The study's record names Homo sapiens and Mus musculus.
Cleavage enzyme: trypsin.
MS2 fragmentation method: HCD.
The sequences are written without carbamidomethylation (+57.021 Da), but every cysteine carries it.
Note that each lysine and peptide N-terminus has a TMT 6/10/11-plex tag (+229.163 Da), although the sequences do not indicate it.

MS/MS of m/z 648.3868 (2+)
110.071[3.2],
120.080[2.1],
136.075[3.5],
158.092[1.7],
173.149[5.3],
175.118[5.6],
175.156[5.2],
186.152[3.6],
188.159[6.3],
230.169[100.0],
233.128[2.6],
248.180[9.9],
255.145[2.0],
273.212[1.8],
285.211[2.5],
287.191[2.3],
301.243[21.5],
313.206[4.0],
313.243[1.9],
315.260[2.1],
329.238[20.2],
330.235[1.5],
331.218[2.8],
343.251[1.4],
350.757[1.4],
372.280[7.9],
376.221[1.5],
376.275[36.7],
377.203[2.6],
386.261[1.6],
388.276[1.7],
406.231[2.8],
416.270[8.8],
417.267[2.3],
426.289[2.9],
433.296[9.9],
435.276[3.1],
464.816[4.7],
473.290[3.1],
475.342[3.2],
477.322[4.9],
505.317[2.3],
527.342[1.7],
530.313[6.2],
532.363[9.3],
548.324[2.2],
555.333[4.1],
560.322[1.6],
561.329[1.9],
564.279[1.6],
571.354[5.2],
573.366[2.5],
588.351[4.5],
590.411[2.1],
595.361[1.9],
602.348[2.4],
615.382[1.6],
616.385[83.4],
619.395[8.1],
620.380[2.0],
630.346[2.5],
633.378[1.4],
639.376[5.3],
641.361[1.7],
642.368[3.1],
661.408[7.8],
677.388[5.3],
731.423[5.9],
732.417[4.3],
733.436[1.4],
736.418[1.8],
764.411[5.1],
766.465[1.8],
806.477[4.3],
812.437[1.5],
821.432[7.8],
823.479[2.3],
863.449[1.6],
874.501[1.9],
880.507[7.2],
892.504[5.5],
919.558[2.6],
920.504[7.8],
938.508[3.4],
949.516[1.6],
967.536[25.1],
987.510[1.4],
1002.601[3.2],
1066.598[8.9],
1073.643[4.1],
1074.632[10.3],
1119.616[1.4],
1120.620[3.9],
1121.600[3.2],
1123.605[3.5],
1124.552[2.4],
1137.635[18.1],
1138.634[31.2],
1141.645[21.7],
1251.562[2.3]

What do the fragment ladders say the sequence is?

Converting the precursor at m/z 648.3868 (2+) to neutral mass gives 1294.759 Da.

y ions read from the C-terminal end; the starting point is water plus a proton (19.018):
y1 376.275: +357.257 = K(+229.16)
y2 475.342: +99.067 = V
y3 532.363: +57.021 = G
y4 619.395: +87.032 = S
y5 766.465: +147.070 = F
y6 823.479: +57.014 = G
y7 880.507: +57.028 = G
y8 967.536: +87.029 = S
From the end of the y ladder to the whole peptide (MH+): 328.23 = V with the terminal +229.16

For the b series, read from the N-terminus and start from a proton (1.007):
b1 329.238: +328.231 = V with the terminal +229.16
b2 416.270: +87.032 = S
b3 473.290: +57.020 = G
b4 530.313: +57.023 = G
b5 677.388: +147.075 = F
b6 764.411: +87.023 = S
b7 821.432: +57.021 = G
b8 920.504: +99.072 = V
Last b ion to MH+ minus water: 357.25 = K(+229.16)

The matching sequence is VSGGFSGVK, which has a calculated mass of 1294.765 Da.

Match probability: 0.90
Peak identities: whole tag (230.169), y(1) (376.275), y(8) (967.536), a(1) (301.243), b(1) (329.238), y(3) (532.363), b(2) (416.270), y(4) (619.395), b(7) (821.432), b(8) (920.504), y(7) (880.507), b(4) (530.313), a(8) (892.504), precursor-H2O++ (639.376), b(5) (677.388), b(6) (764.411), y(2) (475.342), b(3) (473.290), y(6) (823.479), F immonium (120.080), y(5) (766.465), a(6) (736.418), a(2) (388.276)